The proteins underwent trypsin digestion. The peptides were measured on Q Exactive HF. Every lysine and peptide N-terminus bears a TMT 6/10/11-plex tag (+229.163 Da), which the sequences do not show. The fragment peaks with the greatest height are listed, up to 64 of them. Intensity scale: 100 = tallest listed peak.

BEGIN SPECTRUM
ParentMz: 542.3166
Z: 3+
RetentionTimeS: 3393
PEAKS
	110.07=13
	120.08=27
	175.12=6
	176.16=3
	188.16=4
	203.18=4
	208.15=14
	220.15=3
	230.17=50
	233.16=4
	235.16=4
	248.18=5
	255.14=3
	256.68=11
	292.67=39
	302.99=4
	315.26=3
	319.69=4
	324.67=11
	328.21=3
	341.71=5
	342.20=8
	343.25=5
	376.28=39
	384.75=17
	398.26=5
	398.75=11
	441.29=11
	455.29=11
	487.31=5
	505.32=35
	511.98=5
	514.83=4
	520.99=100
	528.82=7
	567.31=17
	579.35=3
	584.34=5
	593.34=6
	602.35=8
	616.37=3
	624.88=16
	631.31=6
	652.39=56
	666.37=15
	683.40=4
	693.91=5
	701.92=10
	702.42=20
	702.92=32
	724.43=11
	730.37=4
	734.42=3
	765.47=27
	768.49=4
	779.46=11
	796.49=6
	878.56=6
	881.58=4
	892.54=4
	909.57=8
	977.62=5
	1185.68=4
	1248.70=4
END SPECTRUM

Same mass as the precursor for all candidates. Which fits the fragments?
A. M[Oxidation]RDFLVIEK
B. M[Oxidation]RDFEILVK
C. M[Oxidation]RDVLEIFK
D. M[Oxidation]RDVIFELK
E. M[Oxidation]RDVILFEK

Answer: E
Series b and y, matched ions: 5 for A, 4 for B, 6 for C, 6 for D and 8 for E.

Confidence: 0.99
Labelled peaks: y1 376.28 | y2 505.32 | y3 652.39 | y4 765.47 | y5 878.56 | y6 977.62 | y8++ 624.88 | b3++ 324.67 | y2-H2O 487.31 | y8-NH3++ 616.37 | b3-CH4SO 584.34 | b3-NH3 631.31 | b4-CH4SO 683.40 | b4-NH3 730.37 | b5-CH4SO 796.49 | b6-CH4SO 909.57 | b8-CH4SO 1185.68 | p-CH4SO+++ 520.99 | immonium F 120.08 | whole tag 230.17